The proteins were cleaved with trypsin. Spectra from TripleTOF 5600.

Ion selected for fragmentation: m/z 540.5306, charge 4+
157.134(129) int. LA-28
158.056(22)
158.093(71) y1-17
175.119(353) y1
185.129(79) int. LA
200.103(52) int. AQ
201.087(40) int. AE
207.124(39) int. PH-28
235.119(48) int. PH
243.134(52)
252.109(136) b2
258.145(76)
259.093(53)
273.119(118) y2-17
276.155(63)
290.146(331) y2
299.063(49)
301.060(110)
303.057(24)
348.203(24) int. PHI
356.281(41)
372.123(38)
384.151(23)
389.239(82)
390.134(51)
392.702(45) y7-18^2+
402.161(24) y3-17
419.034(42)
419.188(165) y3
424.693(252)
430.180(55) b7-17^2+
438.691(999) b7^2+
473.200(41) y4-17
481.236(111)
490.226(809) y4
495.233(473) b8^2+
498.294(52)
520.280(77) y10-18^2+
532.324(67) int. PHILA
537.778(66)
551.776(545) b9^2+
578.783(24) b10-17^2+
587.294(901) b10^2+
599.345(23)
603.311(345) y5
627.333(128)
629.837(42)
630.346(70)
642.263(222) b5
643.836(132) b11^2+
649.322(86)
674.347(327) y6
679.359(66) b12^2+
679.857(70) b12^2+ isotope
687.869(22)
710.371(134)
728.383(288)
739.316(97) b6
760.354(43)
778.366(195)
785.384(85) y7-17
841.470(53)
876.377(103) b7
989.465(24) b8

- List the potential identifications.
  HNFNEPHILAIAQAIAEDR
Conf.: 0.99

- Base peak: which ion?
  m/z 438.691 = b7^2+; the first 7 residues (HNFNEPH), charge 2+.